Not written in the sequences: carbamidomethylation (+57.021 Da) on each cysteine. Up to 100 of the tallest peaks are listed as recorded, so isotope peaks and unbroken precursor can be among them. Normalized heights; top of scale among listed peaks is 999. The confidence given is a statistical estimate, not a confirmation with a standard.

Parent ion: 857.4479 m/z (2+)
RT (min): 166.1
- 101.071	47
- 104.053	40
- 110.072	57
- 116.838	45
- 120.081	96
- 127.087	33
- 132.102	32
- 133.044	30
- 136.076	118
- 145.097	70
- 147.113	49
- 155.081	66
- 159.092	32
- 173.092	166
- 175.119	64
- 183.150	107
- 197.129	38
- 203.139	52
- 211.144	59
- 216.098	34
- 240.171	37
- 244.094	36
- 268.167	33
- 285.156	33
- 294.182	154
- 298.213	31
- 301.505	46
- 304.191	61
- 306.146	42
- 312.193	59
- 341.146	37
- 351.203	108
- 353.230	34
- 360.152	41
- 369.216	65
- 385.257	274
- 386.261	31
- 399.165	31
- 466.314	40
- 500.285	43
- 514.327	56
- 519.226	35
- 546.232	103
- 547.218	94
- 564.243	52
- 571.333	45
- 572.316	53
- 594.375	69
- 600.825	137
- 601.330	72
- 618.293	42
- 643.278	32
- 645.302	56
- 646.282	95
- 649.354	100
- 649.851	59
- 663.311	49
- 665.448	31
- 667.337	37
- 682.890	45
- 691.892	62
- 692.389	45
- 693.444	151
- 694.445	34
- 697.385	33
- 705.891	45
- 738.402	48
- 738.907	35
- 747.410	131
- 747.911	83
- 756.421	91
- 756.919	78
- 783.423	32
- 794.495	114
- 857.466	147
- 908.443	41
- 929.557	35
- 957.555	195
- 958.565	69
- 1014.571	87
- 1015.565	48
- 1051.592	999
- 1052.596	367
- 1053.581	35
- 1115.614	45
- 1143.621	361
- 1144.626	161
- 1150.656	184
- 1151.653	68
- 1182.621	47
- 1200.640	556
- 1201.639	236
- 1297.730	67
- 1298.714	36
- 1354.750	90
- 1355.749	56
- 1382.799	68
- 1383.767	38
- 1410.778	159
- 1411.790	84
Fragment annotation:
175.119: y1 +R
385.257: y3 +PL
500.285: y4 +D
1051.592: y9
1150.656: y10 +V
1297.730: y11 +F
1354.750: y12 +G
360.152: b4
564.243: b6 +GF
663.311: b7 +V
399.165: b5-18
546.232: b6-18
547.218: b6-17
645.302: b7-18
646.282: b7-17
306.146: internal TGF
120.081: imm. F
386.261: y3+i
1052.596: y9+i
1151.653: y10+i
1355.749: y12+i
ID: SGNTGFVPNNILDPLR - confident, 99%
Chemical formula: C75H120N22O24; Calculated monoisotopic mass: 1712.8846 Da; Precursor error: -1.9 ppm; Share of listed intensity explained: 32%; Cleavages seen: 7 of 15; Protein match: Epidermal growth factor receptor kinase substrate 8 (EPS8, A0A8V0YGX8); Position in protein: 575-590; Residues the ladder does not order: S1-T4, P8-L12, P14-L15

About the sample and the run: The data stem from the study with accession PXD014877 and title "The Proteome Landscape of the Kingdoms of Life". Sample details: organism: Gallus gallus; fraction: high-pH fraction 7. Digested with trypsin. Spectra from Q Exactive, fragmentation method HCD.